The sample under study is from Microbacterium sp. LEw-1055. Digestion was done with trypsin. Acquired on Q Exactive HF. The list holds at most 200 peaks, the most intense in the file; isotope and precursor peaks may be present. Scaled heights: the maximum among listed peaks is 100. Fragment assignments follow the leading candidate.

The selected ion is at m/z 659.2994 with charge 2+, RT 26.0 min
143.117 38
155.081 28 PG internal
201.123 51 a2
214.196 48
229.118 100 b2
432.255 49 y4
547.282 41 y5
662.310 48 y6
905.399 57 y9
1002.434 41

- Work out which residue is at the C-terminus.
  Arginine (R)

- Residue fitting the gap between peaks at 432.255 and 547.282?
  Delta = 115.027; match: aspartate (D) (residue mass 115.027).

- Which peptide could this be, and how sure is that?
  - VESPGADDDGTVR | almost certain

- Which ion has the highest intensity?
  Ion b2 is the peak at m/z 229.118: the first 2 residues (VE), charge 1+.

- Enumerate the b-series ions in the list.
  b2.

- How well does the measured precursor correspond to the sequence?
  -0.1 ppm, based on a calculated m/z of 659.2995.